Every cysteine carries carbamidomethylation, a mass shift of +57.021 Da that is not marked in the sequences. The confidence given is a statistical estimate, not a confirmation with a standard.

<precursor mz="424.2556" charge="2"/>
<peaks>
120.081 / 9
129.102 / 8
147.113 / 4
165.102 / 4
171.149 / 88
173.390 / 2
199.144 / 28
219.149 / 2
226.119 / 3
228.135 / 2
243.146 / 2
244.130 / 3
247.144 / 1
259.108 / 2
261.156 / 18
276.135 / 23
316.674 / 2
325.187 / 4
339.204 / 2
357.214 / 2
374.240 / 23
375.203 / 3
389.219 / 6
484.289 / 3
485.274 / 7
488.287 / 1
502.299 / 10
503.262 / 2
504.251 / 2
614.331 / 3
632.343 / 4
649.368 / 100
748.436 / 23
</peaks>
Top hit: VVFQLNK
Certainty: 99%
Other contenders: none found
Modified residues: none
Calculated mass: 846.4963 Da
Mass error: +0.4 ppm
Intensity explained: 96%
Protein's organism: Ferrimicrobium acidiphilum
Observed mass: 846.497 Da
Peptide ends: one end was not made by the enzyme
Ion assignments:
147.113: y1 +K
261.156: y2 +N
374.240: y3 +L
502.299: y4 +Q
649.368: y5 +F
325.187: y5++
748.436: y6 +V
199.144: b2 +VV
129.102: y1-H2O
243.146: y2-H2O
244.130: y2-NH3
357.214: y3-NH3
484.289: y4-H2O
485.274: y4-NH3
632.343: y5-NH3
316.674: y5-NH3++
171.149: a2
219.149: int. VF-CO
228.135: int. LN
247.144: int. VF
276.135: int. FQ
375.203: int. VFQ
389.219: int. FQL
488.287: int. VFQL
503.262: int. FQLN
120.081: F immonium

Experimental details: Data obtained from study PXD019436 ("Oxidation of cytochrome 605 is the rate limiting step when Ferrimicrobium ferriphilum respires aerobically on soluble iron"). Derived from Ferrimicrobium acidiphilum DSM 19497. Sample details: run type: fraction series; strain: DSM 19497; material: cells; fraction: basic reverse phase fraction 11. The digestion used trypsin. Setup: Orbitrap Fusion, HCD.